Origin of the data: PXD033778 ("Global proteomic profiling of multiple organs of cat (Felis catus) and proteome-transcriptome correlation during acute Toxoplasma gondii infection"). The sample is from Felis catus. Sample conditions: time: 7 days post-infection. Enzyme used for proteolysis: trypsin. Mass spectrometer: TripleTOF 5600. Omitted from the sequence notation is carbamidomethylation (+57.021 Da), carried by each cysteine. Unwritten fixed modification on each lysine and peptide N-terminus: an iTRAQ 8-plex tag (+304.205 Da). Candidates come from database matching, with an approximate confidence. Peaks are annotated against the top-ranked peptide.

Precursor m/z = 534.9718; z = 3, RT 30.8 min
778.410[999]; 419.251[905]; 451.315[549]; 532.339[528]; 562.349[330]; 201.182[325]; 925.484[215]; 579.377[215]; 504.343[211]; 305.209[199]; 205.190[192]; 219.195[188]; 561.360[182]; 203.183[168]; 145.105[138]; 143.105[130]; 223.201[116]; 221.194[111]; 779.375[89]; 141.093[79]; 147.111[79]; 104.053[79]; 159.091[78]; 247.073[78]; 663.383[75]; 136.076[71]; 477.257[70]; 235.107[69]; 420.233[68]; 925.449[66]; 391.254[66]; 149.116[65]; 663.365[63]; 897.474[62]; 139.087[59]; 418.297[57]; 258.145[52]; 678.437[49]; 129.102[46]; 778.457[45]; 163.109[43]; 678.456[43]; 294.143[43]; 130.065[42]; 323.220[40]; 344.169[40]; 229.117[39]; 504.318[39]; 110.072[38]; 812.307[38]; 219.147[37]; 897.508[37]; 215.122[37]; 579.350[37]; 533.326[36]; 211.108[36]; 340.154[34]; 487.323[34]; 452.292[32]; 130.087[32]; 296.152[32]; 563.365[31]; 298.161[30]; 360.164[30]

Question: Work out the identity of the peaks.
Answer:
immonium M: 104.05
internal MD: 247.07
a1+: 391.25
b1+: 419.25
y1+: 451.32
a2+: 504.34
b2+: 532.34
y2-NH3+: 562.35
y2+: 579.38
b3+: 663.38
y3+: 678.44
b4+: 778.41
a5+: 897.47
b5+: 925.48

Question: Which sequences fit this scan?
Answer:
- NIMDFVQK - very high